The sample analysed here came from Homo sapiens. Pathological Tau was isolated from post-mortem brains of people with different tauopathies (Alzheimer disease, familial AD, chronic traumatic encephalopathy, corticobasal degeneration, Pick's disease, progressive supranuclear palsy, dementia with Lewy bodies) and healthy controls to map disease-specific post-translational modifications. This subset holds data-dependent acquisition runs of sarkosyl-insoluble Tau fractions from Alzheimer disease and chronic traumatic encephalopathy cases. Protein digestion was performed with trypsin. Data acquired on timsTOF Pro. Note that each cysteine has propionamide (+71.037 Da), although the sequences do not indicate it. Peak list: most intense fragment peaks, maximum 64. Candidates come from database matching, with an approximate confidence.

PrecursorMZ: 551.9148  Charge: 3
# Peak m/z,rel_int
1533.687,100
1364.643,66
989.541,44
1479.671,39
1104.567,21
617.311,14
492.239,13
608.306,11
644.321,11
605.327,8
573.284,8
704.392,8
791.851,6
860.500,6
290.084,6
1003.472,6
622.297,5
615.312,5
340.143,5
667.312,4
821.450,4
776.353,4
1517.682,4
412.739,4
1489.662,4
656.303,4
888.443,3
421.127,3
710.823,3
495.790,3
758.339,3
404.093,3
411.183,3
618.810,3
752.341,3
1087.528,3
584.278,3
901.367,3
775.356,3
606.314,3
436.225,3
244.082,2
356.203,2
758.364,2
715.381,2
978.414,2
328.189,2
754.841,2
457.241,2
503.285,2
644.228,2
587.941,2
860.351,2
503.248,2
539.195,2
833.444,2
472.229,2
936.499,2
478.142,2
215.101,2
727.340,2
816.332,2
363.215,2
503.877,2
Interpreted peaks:
- 290.084: b(2)
- 421.127: b(3)
- 492.239: y(4)
- 605.327: y(5)
- 608.306: y(10)-H2O 2+
- 617.311: y(10) 2+
- 704.392: y(6)
- 860.500: y(7)
- 989.541: y(8)
- 1087.528: y(9)-NH3
- 1104.567: y(9)
- 1364.643: y(11)
- 1479.671: y(12)
Sequences that fit:
  CDMEDERVISTER [confident]
Chemical formula: C64H108N20O27S2
Theoretical neutral mass: 1652.7134 Da
Backbone bonds with an ion: 9 of 12
Organism: Homo sapiens
Order not shown by the fragments: S10-R13